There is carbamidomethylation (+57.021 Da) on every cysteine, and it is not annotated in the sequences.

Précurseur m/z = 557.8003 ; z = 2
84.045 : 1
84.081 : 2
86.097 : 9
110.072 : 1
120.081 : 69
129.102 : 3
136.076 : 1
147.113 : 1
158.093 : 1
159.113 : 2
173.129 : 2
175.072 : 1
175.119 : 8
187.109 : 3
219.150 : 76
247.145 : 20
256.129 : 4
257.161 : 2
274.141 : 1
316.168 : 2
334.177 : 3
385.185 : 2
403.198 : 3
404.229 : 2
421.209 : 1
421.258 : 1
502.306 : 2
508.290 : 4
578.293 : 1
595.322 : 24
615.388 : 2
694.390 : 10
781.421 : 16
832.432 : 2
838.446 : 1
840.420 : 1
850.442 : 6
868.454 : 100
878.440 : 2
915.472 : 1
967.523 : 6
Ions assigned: y1 +R 175.119 | y3 +FV 421.258 | y4 +S 508.290 | y5 +S 595.322 | y6 +V 694.390 | y7 +S 781.421 | y8 +S 868.454 | y9 +V 967.523 | b2 +FV 247.145 | b3 +S 334.177 | b4 +S 421.209 | y1-NH3 158.093 | y2-NH3 257.161 | y3-NH3 404.229 | y5-NH3 578.293 | y8-H2O 850.442 | b3-H2O 316.168 | b4-H2O 403.198 | a2 219.150 | int(VS-CO) 159.113 | int(SS) 175.072 | int(VS) 187.109 | int(VSS-H2O) 256.129 | int(VSS) 274.141 | imm. F 120.081
Sequence: FVSSVSSFVR
Match probability: 0.99
PTMs: none
Theoretical neutral mass: 1113.5819 Da
Backbone bonds with an ion: 8 of 9
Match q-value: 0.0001
Protein match: Uncharacterized protein (C5615_17885, A0A2S8IQJ2)
Position in protein: 360-369

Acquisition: Source species: Burkholderia sp. H5.7(2011). Sample details: strain: SRS-46; genome: SAMN08567954; material: cells; treatment: untreated (no uranium); dose: 0 µM uranium; time: 1 day; medium: 4 M medium with 0.04% yeast extract. Protease: trypsin. Which instrument? Q Exactive.